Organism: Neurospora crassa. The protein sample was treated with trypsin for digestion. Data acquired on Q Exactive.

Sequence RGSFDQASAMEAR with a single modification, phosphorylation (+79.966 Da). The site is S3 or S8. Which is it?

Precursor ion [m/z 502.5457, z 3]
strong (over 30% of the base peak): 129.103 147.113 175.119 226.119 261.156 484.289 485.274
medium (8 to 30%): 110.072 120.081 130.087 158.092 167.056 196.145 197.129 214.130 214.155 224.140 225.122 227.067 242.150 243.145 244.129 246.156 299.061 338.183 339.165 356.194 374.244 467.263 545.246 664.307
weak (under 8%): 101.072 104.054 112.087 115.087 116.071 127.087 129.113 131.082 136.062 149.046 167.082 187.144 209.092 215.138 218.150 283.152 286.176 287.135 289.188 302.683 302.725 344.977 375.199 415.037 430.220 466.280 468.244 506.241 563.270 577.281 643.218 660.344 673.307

Assigned site S3: RGS[+79.9663]FDQASAMEAR. Take b5 at 643.218 and y6 at 664.307: this evidence fits S3 and not S8.

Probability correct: 99%
Labelled peaks: y1 at 175.119, y2 at 246.156, y3 at 375.199, y4 at 506.241, y5 at 577.281, y6 at 664.307, b2 at 214.130, b5 at 643.218, y1-NH3 at 158.092, b3-H3PO4 at 283.152, b4-H3PO4 at 430.220, b5-H3PO4 at 545.246, b6-H3PO4 at 673.307, a1 at 129.113, imm. Q at 101.072, imm. M at 104.054, imm. R-NH3 at 112.087, imm. F at 120.081